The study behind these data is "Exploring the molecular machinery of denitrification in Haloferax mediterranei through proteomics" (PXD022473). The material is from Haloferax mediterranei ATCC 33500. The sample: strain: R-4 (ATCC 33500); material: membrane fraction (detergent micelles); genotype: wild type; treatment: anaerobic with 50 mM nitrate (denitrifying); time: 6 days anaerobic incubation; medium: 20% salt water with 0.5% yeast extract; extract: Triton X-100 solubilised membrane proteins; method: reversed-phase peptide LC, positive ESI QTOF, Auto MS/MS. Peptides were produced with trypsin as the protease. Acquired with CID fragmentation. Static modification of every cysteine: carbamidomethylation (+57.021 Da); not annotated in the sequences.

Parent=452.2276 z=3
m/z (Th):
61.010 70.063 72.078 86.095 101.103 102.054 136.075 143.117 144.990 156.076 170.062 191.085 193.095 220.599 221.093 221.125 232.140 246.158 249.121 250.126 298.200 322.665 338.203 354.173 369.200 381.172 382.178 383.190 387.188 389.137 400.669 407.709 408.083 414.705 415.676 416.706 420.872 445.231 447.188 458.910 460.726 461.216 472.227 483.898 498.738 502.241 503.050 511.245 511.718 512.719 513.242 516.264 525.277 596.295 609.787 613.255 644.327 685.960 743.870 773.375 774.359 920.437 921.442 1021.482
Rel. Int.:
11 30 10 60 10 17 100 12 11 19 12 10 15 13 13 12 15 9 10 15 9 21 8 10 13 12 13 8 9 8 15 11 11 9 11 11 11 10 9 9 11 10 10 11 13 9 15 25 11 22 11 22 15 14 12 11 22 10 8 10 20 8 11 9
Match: YGITFEGAFHGR - 0.90
Modified residues: none
Elemental formula: C63H87N17O17
Explained intensity: 44%
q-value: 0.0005
Precursor neutral mass: 1353.661 Da
Stretches of unproven order: G7-A8, G11-R12
Ions assigned: 232.14 (y_2), 369.20 (y_3), 516.26 (y_4), 644.33 (y_6), 322.67 (y_6 2+), 773.38 (y_7), 387.19 (y_7 2+), 920.44 (y_8), 460.73 (y_8 2+), 1021.48 (y_9), 511.25 (y_9 2+), 596.30 (y_11 2+), 221.09 (b_2), 250.13 (y_4-NH3 2+), 502.24 (y_9-H2O 2+), 193.10 (a_2), 249.12 (internal-TF), 86.10 (immonium L/I), 102.05 (immonium E), 136.08 (immonium Y)